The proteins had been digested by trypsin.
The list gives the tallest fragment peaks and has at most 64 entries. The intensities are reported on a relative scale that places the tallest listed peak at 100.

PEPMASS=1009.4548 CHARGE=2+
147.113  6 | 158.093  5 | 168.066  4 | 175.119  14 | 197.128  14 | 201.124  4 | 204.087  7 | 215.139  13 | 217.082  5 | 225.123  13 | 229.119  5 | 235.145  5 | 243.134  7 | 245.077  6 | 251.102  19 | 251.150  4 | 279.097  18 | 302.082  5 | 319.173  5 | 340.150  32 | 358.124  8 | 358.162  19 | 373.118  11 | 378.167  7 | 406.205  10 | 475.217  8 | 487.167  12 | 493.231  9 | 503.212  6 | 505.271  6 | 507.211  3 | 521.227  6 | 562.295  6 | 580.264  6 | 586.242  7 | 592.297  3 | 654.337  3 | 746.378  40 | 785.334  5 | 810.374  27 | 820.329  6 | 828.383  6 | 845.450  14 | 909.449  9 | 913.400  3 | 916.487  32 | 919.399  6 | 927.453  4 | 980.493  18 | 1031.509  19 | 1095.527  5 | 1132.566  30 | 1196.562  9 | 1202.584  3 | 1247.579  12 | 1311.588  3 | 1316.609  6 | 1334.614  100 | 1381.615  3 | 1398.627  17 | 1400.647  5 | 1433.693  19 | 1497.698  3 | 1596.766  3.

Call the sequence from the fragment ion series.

The precursor ion at m/z 1009.4548 carries charge 2+, so its neutral mass is 2016.895 Da.

y fragments, read from the C-terminus, starting with one water and one proton (19.018):
y1 175.119: +156.101 = R
y3 319.173: +144.054 = possibly G + S (order not shown)
y4 406.205: +87.032 = S
y5 505.271: +99.066 = V
y? 810.374: +305.103 = a gap of unknown composition
y? 909.449: +99.075 = V
y? 980.493: +71.044 = A
y? 1095.527: +115.034 = D
y? 1196.562: +101.035 = T
y? 1311.588: +115.026 = D
y? 1398.627: +87.039 = S
y? 1497.698: +99.071 = V
Beyond the last y ion, up to the whole peptide (MH+): 520.20 = a gap of unknown composition

In the b series, reading runs from the N-terminus and begins at a proton (1.007):
b2 243.134: +242.127 = possibly E + L/I, or K + N (order not shown)
b3 358.162: +115.028 = D
b4 521.227: +163.065 = Y

Putting the steps together: [gap 242.127]DYVSDTDAV[gap 305.103]VS[gap 144.054]R. This is not a full sequence.

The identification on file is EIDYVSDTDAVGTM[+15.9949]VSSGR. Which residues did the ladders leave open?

- EI: calculated 242.127, observed 242.127
- GTM[+15.9949]: calculated 305.105, observed 305.103
- SG: calculated 144.053, observed 144.054
The peptide's calculated mass is 2016.895 Da.

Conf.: 0.99
Fragment assignments:
m/z 158.09: y1-NH3
m/z 175.12: y1
m/z 215.14: a2
m/z 225.12: b2-H2O
m/z 243.13: b2
m/z 319.17: y3
m/z 340.15: b3-H2O
m/z 358.16: b3
m/z 378.17: int. DYV
m/z 406.21: y4
m/z 493.23: a4
m/z 503.21: b4-H2O
m/z 505.27: y5
m/z 521.23: b4
m/z 746.38: y8-CH4SO
m/z 810.37: y8
m/z 845.45: y9-CH4SO
m/z 909.45: y9
m/z 916.49: y10-CH4SO
m/z 980.49: y10
m/z 1031.51: y11-CH4SO
m/z 1095.53: y11
m/z 1132.57: y12-CH4SO
m/z 1196.56: y12
m/z 1311.59: y13
m/z 1334.61: y14-CH4SO
m/z 1381.62: y14-NH3
m/z 1398.63: y14
m/z 1433.69: y15-CH4SO
m/z 1497.70: y15
m/z 1596.77: y16-CH4SO